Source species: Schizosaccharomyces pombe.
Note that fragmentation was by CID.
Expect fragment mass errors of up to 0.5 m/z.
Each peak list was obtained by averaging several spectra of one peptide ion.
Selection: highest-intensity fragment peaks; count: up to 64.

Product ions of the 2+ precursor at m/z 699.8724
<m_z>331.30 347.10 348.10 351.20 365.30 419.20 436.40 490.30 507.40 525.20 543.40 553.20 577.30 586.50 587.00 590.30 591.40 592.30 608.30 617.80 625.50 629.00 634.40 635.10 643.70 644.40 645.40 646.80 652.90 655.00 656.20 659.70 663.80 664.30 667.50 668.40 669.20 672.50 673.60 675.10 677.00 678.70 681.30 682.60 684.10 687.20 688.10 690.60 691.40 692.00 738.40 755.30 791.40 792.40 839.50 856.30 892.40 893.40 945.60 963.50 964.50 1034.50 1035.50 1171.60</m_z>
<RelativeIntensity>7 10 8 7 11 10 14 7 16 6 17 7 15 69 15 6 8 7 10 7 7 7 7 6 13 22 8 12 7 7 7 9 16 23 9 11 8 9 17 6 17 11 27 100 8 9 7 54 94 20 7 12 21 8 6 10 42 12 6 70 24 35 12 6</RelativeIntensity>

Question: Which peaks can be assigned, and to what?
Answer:
ion	m/z
y3 +LAK	331.30
y5 +PD	543.40
y6 +T	644.40
y7 +F	791.40
y8 +T	892.40
y9 +A	963.50
y10 +A	1034.50
y11 +H	1171.60
y11 2+	586.50
b3 +INH	365.30
b4 +A	436.40
b5 +A	507.40
b6 +T	608.30
b7 +F	755.30
b8 +T	856.30
y5-H2O	525.20
y9-H2O	945.60
b3-H2O	347.10
b4-NH3	419.20
b5-NH3	490.30
b6-H2O	590.30
b7-NH3	738.40
b8-NH3	839.50
precursor-H2O 2+	690.60
y6 13C	645.40
y7 13C	792.40
y8 13C	893.40
y9 13C	964.50
y10 13C	1035.50

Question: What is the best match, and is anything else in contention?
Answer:
#1 INHAATFTPDLAK | very strong